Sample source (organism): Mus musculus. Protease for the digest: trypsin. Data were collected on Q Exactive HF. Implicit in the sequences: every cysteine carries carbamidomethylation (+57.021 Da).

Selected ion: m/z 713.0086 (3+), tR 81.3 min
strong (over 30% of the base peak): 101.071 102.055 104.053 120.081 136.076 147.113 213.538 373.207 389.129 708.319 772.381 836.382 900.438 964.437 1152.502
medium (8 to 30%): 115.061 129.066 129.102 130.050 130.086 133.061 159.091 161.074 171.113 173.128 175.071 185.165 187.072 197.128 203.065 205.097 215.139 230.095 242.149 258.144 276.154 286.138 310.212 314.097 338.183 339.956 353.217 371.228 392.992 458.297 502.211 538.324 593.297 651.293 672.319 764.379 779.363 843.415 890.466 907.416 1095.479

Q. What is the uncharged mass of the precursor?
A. 2136.004 Da, from (m/z − 1.00728) × 3.

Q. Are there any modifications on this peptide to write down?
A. Reportable modification: yes; oxidation on M18.

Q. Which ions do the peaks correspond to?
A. {"836.382": "y8", "964.437": "y10", "1152.502": "y12", "104.053": "imm M", "147.113": "y1", "389.129": "b4", "102.055": "imm E", "772.381": "y8-CH4SO", "708.319": "y6", "900.438": "y10-CH4SO", "101.071": "internal GA-CO", "129.102": "y1-H2O", "258.144": "y2-H2O", "907.416": "y9", "672.319": "b7", "175.071": "a2", "593.297": "y5", "203.065": "b2", "129.066": "internal GA", "171.113": "internal GL", "843.415": "y9-CH4SO", "502.211": "b5", "314.097": "b3-H2O", "187.072": "internal EG", "130.086": "y1-NH3", "1095.479": "y11", "779.363": "y7", "371.228": "y3-H2O", "276.154": "y2"}

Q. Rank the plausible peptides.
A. DSEGLGISIIGMGAGADM(ox)GLEK
Probability correct: 99%
Next best: n/a

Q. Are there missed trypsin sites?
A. No site was missed.